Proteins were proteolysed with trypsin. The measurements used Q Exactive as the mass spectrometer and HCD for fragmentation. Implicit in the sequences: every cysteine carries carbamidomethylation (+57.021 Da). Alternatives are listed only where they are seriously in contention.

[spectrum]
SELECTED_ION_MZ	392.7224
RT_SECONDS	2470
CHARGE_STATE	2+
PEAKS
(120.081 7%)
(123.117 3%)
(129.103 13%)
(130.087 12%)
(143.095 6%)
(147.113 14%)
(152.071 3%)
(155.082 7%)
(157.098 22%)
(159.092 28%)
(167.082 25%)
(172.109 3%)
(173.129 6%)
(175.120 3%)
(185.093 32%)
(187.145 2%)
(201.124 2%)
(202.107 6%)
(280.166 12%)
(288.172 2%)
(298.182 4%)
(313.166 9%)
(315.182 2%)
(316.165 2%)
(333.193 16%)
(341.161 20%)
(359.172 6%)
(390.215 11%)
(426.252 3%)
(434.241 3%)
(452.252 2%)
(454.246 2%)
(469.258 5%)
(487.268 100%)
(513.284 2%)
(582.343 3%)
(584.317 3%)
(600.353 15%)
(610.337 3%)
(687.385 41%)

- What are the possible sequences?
  PSLPGWK (high)

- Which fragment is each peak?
  y4 (487.27), y6 (687.39), b2 (185.09), imm. W (159.09), b2-H2O (167.08), a2 (157.10), internal-PGW (341.16), y2 (333.19), y5 (600.35), y1 (147.11), y1-H2O (129.10), b3-H2O (280.17), y1-NH3 (130.09), y3 (390.22), internal-PG (155.08), internal-SL-CO (173.13), y4-H2O (469.26), b5-H2O (434.24), y2-NH3 (316.17), b5 (452.25), y2-H2O (315.18), internal-LPGW (454.25), internal-SL (201.12)

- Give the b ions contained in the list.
  b2 and b5.

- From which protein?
  Phosphoenolpyruvate carboxykinase, cytosolic [GTP] (PCK1, P35558), residues 298 to 304.